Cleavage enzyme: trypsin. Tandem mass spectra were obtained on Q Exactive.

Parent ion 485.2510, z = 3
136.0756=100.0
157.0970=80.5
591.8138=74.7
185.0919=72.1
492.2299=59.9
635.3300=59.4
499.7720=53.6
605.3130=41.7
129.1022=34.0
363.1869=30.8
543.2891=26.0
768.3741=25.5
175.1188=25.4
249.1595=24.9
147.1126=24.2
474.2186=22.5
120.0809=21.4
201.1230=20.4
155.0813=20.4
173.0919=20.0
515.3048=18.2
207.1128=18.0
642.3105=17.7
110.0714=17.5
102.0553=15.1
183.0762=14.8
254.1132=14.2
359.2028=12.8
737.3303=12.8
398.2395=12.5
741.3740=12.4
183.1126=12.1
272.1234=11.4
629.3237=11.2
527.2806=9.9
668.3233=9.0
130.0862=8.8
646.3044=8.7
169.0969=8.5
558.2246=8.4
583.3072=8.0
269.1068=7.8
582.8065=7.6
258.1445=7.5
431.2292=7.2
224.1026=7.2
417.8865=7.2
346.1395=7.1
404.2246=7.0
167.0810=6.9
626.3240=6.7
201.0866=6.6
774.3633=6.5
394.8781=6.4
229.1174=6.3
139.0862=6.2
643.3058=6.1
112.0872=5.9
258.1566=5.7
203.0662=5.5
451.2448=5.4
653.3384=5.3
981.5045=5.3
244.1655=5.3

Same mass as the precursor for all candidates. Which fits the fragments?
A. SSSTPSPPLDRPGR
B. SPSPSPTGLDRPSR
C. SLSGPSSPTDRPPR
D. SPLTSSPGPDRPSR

Answer: B, SPSPSPTGLDRPSR. Matched b and y fragment ions: 1 for A, 11 for B, 2 for C and 6 for D.

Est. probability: 99%
Peak identities: 112.0872 = immonium R-NH3, 157.0970 = a2, 167.0810 = b2-H2O, 175.1188 = y1, 185.0919 = b2, 254.1132 = b3-H2O, 258.1566 = y4²⁺, 272.1234 = b3, 359.2028 = y3, 394.8781 = y11³⁺, 451.2448 = y8²⁺, 499.7720 = y9²⁺, 515.3048 = y4, 543.2891 = y10²⁺, 582.8065 = y11-H2O²⁺, 583.3072 = y11-NH3²⁺, 591.8138 = y11²⁺, 626.3240 = y12-H2O²⁺, 635.3300 = y12²⁺, 981.5045 = y9-NH3